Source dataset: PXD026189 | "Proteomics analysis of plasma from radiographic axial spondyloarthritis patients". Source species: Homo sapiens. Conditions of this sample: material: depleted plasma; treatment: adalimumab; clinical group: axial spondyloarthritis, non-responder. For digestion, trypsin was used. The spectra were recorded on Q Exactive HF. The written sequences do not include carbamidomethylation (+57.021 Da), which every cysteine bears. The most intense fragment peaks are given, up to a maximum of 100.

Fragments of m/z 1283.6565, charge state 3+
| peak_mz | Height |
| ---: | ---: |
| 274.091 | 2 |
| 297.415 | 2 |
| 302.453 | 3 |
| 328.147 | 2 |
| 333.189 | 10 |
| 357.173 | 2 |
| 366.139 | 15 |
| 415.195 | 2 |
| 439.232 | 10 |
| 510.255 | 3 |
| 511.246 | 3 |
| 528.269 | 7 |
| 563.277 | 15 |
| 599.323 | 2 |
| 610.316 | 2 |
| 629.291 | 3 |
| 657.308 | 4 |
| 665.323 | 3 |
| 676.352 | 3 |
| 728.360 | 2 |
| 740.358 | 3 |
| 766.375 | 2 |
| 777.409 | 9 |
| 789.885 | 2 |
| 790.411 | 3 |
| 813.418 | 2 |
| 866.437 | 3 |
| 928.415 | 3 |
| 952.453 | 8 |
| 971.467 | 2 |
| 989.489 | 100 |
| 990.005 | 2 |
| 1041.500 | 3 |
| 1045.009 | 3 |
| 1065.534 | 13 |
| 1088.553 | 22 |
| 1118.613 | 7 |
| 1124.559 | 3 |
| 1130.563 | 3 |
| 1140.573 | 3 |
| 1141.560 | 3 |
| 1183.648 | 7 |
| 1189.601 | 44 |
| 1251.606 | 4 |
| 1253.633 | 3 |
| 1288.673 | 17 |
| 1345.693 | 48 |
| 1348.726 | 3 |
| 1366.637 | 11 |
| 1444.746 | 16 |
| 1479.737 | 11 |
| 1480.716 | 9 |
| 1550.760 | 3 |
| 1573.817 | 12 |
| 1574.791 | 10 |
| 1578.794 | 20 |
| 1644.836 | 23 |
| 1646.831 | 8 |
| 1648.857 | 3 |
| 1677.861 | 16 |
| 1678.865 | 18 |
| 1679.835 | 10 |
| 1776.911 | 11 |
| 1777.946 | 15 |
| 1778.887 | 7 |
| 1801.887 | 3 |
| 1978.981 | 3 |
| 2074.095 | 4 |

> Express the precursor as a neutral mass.
3847.948 Da, found by subtracting 1.00728 from the m/z and multiplying the difference by 3.

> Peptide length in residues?
Peptide length = 34 residues.

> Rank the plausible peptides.
1) KYFPETWIWDLVVVNSAGVAEVGVTVPDTITEWK 90%

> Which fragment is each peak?
ion	m/z
y2	333.189
y4	563.277
y5	676.352
y6	777.409
y8	989.489
y9	1088.553
y10	1189.601
y11	1288.673
y12	1345.693
y13	1444.746
y14	1573.817
y15	1644.836
b3	439.232
b5	665.323
b6	766.375
b7	952.453
b8	1065.534
b9	1251.606
b10	1366.637
b11	1479.737
b11^2	740.358
b12	1578.794
b12^2	789.885
b13	1677.861
b14	1776.911
y8-H2O	971.467
y30-NH3^2	1648.857
b18-NH3^2	1045.009
int(PET)	328.147
int(GVAE)	357.173
int(IWD)	415.195
int(PDTITE)	657.308
b13+i	1678.865